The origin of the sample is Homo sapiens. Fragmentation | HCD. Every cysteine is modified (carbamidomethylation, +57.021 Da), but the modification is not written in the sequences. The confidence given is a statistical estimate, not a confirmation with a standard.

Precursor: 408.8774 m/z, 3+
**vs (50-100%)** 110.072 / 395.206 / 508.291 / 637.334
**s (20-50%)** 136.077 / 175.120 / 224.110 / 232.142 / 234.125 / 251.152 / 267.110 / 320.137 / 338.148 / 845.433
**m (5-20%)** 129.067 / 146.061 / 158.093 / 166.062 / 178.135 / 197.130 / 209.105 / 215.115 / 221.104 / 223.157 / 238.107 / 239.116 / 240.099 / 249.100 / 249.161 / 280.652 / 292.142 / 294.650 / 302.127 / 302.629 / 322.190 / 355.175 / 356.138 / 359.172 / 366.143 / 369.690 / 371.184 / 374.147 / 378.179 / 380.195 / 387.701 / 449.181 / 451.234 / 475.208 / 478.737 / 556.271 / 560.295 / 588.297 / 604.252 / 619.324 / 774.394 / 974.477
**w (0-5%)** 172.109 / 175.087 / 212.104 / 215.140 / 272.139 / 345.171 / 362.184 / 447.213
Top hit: LHEAHQ(+0.98)LYGR, probability 0.99
Precursor mass error: +4.6 ppm; Source protein: Glutathione hydrolase 7 (GGT7, Q9UJ14); Residues: 239-248; Neutral mass: 1223.610 Da
What each peak is: 175.120 = y1, 232.142 = y2, 395.206 = y3, 508.291 = y4, 637.334 = y5, 774.394 = y6, 387.701 = y6++, 845.433 = y7, 974.477 = y8, 556.271 = y9++, 371.184 = y9+++, 251.152 = b2, 380.195 = b3, 451.234 = b4, 588.297 = b5, 294.650 = b5++, 359.172 = b6++, 158.093 = y1-NH3, 215.115 = y2-NH3, 378.179 = y3-NH3, 478.737 = y8-H2O++, 362.184 = b3-H2O, 223.157 = a2, 560.295 = a5, 209.105 = int. AH, 239.116 = int. HE-CO, 249.100 = int. HE-H2O, 267.110 = int. HE, 320.137 = int. HEA-H2O, 338.148 = int. HEA, 475.208 = int. HEAH, 110.072 = imm H, 136.077 = imm Y